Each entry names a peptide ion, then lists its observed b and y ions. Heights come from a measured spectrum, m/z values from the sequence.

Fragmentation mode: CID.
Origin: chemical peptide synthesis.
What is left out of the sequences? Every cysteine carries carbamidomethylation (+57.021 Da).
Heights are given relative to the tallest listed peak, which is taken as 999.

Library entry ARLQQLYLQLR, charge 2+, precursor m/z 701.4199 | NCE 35
- m/z: 228.146 i: 50 label: b2
- m/z: 288.203 i: 40 label: y2
- m/z: 299.177 i: 10 label: b5++
- m/z: 341.230 i: 30 label: b3
- m/z: 355.719 i: 30 label: b6++
- m/z: 416.262 i: 90 label: y3
- m/z: 437.251 i: 40 label: b7++
- m/z: 469.288 i: 60 label: b4
- m/z: 493.793 i: 10 label: b8++
- m/z: 529.346 i: 150 label: y4
- m/z: 557.822 i: 20 label: b9++
- m/z: 587.851 i: 20 label: y9++
- m/z: 597.347 i: 70 label: b5
- m/z: 614.364 i: 30 label: b10++
- m/z: 665.901 i: 50 label: y10++
- m/z: 692.409 i: 999 label: y5
- m/z: 710.431 i: 120 label: b6
- m/z: 805.493 i: 240 label: y6
- m/z: 873.494 i: 280 label: b7
- m/z: 933.552 i: 250 label: y7
- m/z: 986.578 i: 240 label: b8
- m/z: 1061.610 i: 130 label: y8
- m/z: 1114.637 i: 250 label: b9
- m/z: 1174.694 i: 270 label: y9
- m/z: 1227.721 i: 240 label: b10

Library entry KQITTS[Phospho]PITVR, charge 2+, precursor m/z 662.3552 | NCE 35
- m/z: 257.161 i: 60 label: b2
- m/z: 274.187 i: 90 label: y2
- m/z: 370.245 i: 120 label: b3
- m/z: 375.235 i: 220 label: y3
- m/z: 376.689 i: 30 label: y6++
- m/z: 418.699 i: 20 label: b7++
- m/z: 427.213 i: 50 label: y7++
- m/z: 471.293 i: 110 label: b4
- m/z: 475.241 i: 30 label: b8++
- m/z: 477.736 i: 40 label: y8++
- m/z: 488.319 i: 60 label: y4
- m/z: 525.765 i: 20 label: b9++
- m/z: 534.278 i: 60 label: y9++
- m/z: 572.340 i: 140 label: b5
- m/z: 575.299 i: 40 label: b10++
- m/z: 585.372 i: 999 label: y5
- m/z: 598.308 i: 270 label: y10++
- m/z: 739.339 i: 30 label: b6
- m/z: 752.370 i: 120 label: y6
- m/z: 836.391 i: 20 label: b7
- m/z: 853.418 i: 120 label: y7
- m/z: 949.475 i: 100 label: b8
- m/z: 954.466 i: 360 label: y8
- m/z: 1050.523 i: 20 label: b9
- m/z: 1067.550 i: 270 label: y9
- m/z: 1149.592 i: 60 label: b10
- m/z: 1195.608 i: 30 label: y10

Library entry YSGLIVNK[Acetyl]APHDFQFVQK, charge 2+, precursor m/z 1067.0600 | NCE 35
- m/z: 374.240 i: 20 label: y3
- m/z: 421.208 i: 30 label: b4
- m/z: 521.308 i: 50 label: y4
- m/z: 534.292 i: 40 label: b5
- m/z: 608.809 i: 20 label: y10++
- m/z: 633.361 i: 50 label: b6
- m/z: 649.367 i: 20 label: y5
- m/z: 669.346 i: 20 label: b12++
- m/z: 693.862 i: 30 label: y11++
- m/z: 742.880 i: 30 label: b13++
- m/z: 747.404 i: 30 label: b7
- m/z: 750.883 i: 50 label: y12++
- m/z: 796.435 i: 140 label: y6
- m/z: 800.418 i: 130 label: y13++
- m/z: 806.910 i: 70 label: b14++
- m/z: 856.960 i: 110 label: y14++
- m/z: 880.444 i: 40 label: b15++
- m/z: 911.462 i: 110 label: y7
- m/z: 913.502 i: 40 label: y15++
- m/z: 917.509 i: 140 label: b8
- m/z: 929.978 i: 50 label: b16++
- m/z: 942.012 i: 130 label: y16++
- m/z: 985.528 i: 60 label: y17++
- m/z: 988.546 i: 160 label: b9
- m/z: 994.007 i: 90 label: b17++
- m/z: 1048.521 i: 350 label: y8
- m/z: 1145.574 i: 999 label: y9
- m/z: 1216.611 i: 470 label: y10
- m/z: 1222.658 i: 60 label: b11
- m/z: 1337.685 i: 110 label: b12
- m/z: 1386.716 i: 160 label: y11
- m/z: 1484.753 i: 60 label: b13
- m/z: 1500.759 i: 330 label: y12
- m/z: 1599.828 i: 170 label: y13
- m/z: 1612.812 i: 60 label: b14
- m/z: 1712.912 i: 20 label: y14
- m/z: 1759.880 i: 70 label: b15
- m/z: 1858.949 i: 90 label: b16

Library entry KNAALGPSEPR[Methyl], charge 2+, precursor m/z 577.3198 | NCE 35
- m/z: 189.135 i: 120 label: y1
- m/z: 243.145 i: 50 label: b2
- m/z: 286.187 i: 879 label: y2
- m/z: 300.161 i: 10 label: y5++
- m/z: 314.182 i: 40 label: b3
- m/z: 370.208 i: 50 label: b8++
- m/z: 385.219 i: 70 label: b4
- m/z: 415.230 i: 10 label: y3
- m/z: 420.732 i: 30 label: y8++
- m/z: 434.730 i: 10 label: b9++
- m/z: 456.251 i: 10 label: y9++
- m/z: 483.256 i: 20 label: b10++
- m/z: 498.303 i: 320 label: b5
- m/z: 502.262 i: 20 label: y4
- m/z: 513.272 i: 70 label: y10++
- m/z: 555.325 i: 250 label: b6
- m/z: 599.315 i: 350 label: y5
- m/z: 656.336 i: 899 label: y6
- m/z: 739.410 i: 20 label: b8
- m/z: 769.420 i: 450 label: y7
- m/z: 840.457 i: 210 label: y8
- m/z: 868.452 i: 999 label: b9
- m/z: 911.495 i: 250 label: y9
- m/z: 965.505 i: 70 label: b10
- m/z: 1025.537 i: 430 label: y10

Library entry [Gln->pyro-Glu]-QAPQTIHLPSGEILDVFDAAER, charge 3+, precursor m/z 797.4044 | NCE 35
- m/z: 304.162 i: 80 label: y2
- m/z: 354.669 i: 10 label: y6++
- m/z: 375.199 i: 120 label: y3
- m/z: 380.193 i: 10 label: b7++
- m/z: 408.188 i: 60 label: b4
- m/z: 436.735 i: 10 label: b8++
- m/z: 446.236 i: 180 label: y4
- m/z: 485.261 i: 20 label: b9++
- m/z: 509.235 i: 70 label: b5
- m/z: 518.259 i: 80 label: y9++
- m/z: 528.777 i: 30 label: b10++
- m/z: 557.288 i: 30 label: b11++
- m/z: 561.263 i: 440 label: y5
- m/z: 574.801 i: 40 label: y10++
- m/z: 621.809 i: 220 label: b12++
- m/z: 622.320 i: 440 label: b6
- m/z: 639.322 i: 50 label: y11++
- m/z: 667.833 i: 140 label: y12++
- m/z: 678.351 i: 649 label: b13++
- m/z: 708.331 i: 999 label: y6
- m/z: 711.349 i: 60 label: y13++
- m/z: 734.893 i: 599 label: b14++
- m/z: 759.378 i: 90 label: b7
- m/z: 807.400 i: 220 label: y7
- m/z: 841.941 i: 789 label: b16++
- m/z: 872.462 i: 130 label: b8
- m/z: 884.947 i: 110 label: y16++
- m/z: 915.475 i: 370 label: b17++
- m/z: 922.427 i: 619 label: y8
- m/z: 941.489 i: 50 label: y17++
- m/z: 969.515 i: 40 label: b9
- m/z: 972.989 i: 60 label: b18++
- m/z: 992.013 i: 50 label: y18++
- m/z: 1008.507 i: 310 label: b19++
- m/z: 1035.510 i: 320 label: y9
- m/z: 1044.026 i: 350 label: b20++
- m/z: 1056.042 i: 20 label: y19++
- m/z: 1056.547 i: 60 label: b10
- m/z: 1104.568 i: 20 label: y20++
- m/z: 1108.547 i: 80 label: b21++
- m/z: 1113.569 i: 50 label: b11
- m/z: 1140.087 i: 20 label: y21++
- m/z: 1148.595 i: 40 label: y10
- m/z: 1242.611 i: 280 label: b12
- m/z: 1277.637 i: 20 label: y11
- m/z: 1355.695 i: 120 label: b13
- m/z: 1468.779 i: 20 label: b14
- m/z: 1583.806 i: 50 label: b15
- m/z: 1682.875 i: 20 label: b16
- m/z: 1829.943 i: 10 label: b17

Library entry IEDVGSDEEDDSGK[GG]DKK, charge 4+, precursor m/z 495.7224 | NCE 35
- m/z: 243.134 i: 140 label: b2
- m/z: 336.165 i: 30 label: y8+++
- m/z: 358.161 i: 90 label: b3
- m/z: 379.179 i: 40 label: y9+++
- m/z: 388.717 i: 210 label: y6++
- m/z: 390.235 i: 20 label: y3
- m/z: 422.193 i: 140 label: y10+++
- m/z: 446.230 i: 70 label: y7++
- m/z: 457.229 i: 240 label: b4
- m/z: 460.536 i: 450 label: y11+++
- m/z: 489.546 i: 40 label: y12+++
- m/z: 503.744 i: 290 label: y8++
- m/z: 508.553 i: 30 label: y13+++
- m/z: 514.251 i: 140 label: b5
- m/z: 541.576 i: 40 label: y14+++
- m/z: 568.265 i: 999 label: y9++
- m/z: 579.919 i: 170 label: y15+++
- m/z: 601.283 i: 110 label: b6
- m/z: 611.926 i: 90 label: b16+++
- m/z: 622.933 i: 160 label: y16+++
- m/z: 632.373 i: 430 label: y4
- m/z: 689.394 i: 10 label: y5
- m/z: 690.300 i: 320 label: y11++
- m/z: 716.310 i: 120 label: b7
- m/z: 733.816 i: 70 label: y12++
- m/z: 762.326 i: 170 label: y13++
- m/z: 811.861 i: 10 label: y14++
- m/z: 845.352 i: 30 label: b8

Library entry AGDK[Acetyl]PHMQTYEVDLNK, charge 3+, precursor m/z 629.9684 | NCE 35
- m/z: 244.093 i: 70 label: b3
- m/z: 256.129 i: 10 label: b5++
- m/z: 261.156 i: 100 label: y2
- m/z: 324.659 i: 10 label: b6++
- m/z: 359.193 i: 20 label: y6++
- m/z: 374.240 i: 110 label: y3
- m/z: 390.179 i: 20 label: b7++
- m/z: 414.198 i: 210 label: b4
- m/z: 440.724 i: 70 label: y7++
- m/z: 454.208 i: 80 label: b8++
- m/z: 489.267 i: 100 label: y4
- m/z: 491.248 i: 20 label: y8++
- m/z: 504.732 i: 100 label: b9++
- m/z: 511.251 i: 10 label: b5
- m/z: 555.277 i: 20 label: y9++
- m/z: 586.264 i: 120 label: b10++
- m/z: 588.335 i: 240 label: y5
- m/z: 620.798 i: 150 label: y10++
- m/z: 648.310 i: 60 label: b6
- m/z: 650.785 i: 100 label: b11++
- m/z: 689.327 i: 90 label: y11++
- m/z: 700.319 i: 50 label: b12++
- m/z: 717.378 i: 330 label: y6
- m/z: 737.853 i: 999 label: y12++
- m/z: 757.833 i: 140 label: b13++
- m/z: 779.350 i: 50 label: b7
- m/z: 814.375 i: 80 label: b14++
- m/z: 822.906 i: 220 label: y13++
- m/z: 871.396 i: 140 label: b15++
- m/z: 880.441 i: 609 label: y7
- m/z: 907.409 i: 50 label: b8
- m/z: 908.930 i: 410 label: y15++
- m/z: 981.489 i: 120 label: y8
- m/z: 1008.457 i: 50 label: b9
- m/z: 1109.547 i: 20 label: y9
- m/z: 1171.520 i: 10 label: b10
- m/z: 1240.588 i: 30 label: y10
- m/z: 1300.563 i: 10 label: b11

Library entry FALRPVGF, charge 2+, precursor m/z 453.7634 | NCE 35
- m/z: 166.086 i: 500 label: y1
- m/z: 219.113 i: 400 label: b2
- m/z: 223.108 i: 180 label: y2
- m/z: 288.169 i: 30 label: y5++
- m/z: 293.179 i: 20 label: b5++
- m/z: 322.176 i: 30 label: y3
- m/z: 332.197 i: 140 label: b3
- m/z: 342.713 i: 30 label: b6++
- m/z: 344.711 i: 50 label: y6++
- m/z: 371.224 i: 160 label: b7++
- m/z: 380.229 i: 40 label: y7++
- m/z: 419.229 i: 250 label: y4
- m/z: 488.298 i: 250 label: b4
- m/z: 575.330 i: 250 label: y5
- m/z: 585.351 i: 20 label: b5
- m/z: 684.419 i: 330 label: b6
- m/z: 688.414 i: 999 label: y6
- m/z: 741.441 i: 330 label: b7
- m/z: 759.451 i: 90 label: y7

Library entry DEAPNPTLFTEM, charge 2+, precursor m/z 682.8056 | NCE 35
- m/z: 245.077 i: 40 label: b2
- m/z: 279.101 i: 40 label: y2
- m/z: 316.114 i: 70 label: b3
- m/z: 380.149 i: 100 label: y3
- m/z: 413.167 i: 10 label: b4
- m/z: 527.210 i: 769 label: b5
- m/z: 624.262 i: 30 label: b6
- m/z: 640.301 i: 150 label: y5
- m/z: 725.310 i: 110 label: b7
- m/z: 741.349 i: 20 label: y6
- m/z: 838.401 i: 999 label: y7
- m/z: 952.444 i: 20 label: y8
- m/z: 985.463 i: 190 label: b9
- m/z: 1049.497 i: 130 label: y9
- m/z: 1086.510 i: 100 label: b10
- m/z: 1215.553 i: 120 label: b11

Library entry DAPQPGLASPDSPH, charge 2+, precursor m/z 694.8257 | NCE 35
- m/z: 340.162 i: 10 label: y3
- m/z: 412.183 i: 60 label: b4
- m/z: 489.238 i: 20 label: y10++
- m/z: 552.241 i: 100 label: y5
- m/z: 553.267 i: 20 label: y11++
- m/z: 601.794 i: 999 label: y12++
- m/z: 637.312 i: 50 label: y13++
- m/z: 639.273 i: 120 label: y6
- m/z: 679.341 i: 60 label: b7
- m/z: 710.310 i: 110 label: y7
- m/z: 750.378 i: 80 label: b8
- m/z: 823.394 i: 10 label: y8
- m/z: 837.410 i: 70 label: b9
- m/z: 880.416 i: 10 label: y9
- m/z: 977.469 i: 509 label: y10
- m/z: 1049.490 i: 10 label: b11